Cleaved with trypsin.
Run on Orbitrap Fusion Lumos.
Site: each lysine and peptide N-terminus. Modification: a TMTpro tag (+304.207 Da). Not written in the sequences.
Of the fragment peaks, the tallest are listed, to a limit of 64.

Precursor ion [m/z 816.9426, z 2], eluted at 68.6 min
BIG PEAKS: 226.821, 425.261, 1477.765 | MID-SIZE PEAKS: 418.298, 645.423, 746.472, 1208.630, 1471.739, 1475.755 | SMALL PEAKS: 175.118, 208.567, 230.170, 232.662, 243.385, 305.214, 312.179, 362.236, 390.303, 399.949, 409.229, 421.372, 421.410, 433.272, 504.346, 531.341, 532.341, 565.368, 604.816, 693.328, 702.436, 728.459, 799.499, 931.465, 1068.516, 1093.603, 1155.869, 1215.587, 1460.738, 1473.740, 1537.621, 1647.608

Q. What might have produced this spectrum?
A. LFHDYLDLHR, probability 99%

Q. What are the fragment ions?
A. 175.118 [y1], 312.179 [y2], 425.261 [y3], 931.465 [y7], 1068.516 [y8], 1215.587 [y9], 418.298 [b1], 565.368 [b2], 1093.603 [b6], 1208.630 [b7], 604.816 [b7^2], 390.303 [a1], 305.214 [intact tag]

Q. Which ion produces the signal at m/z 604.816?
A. What appears at m/z 604.816 is b7^2, namely the first 7 residues (LFHDYLD), charge 2+.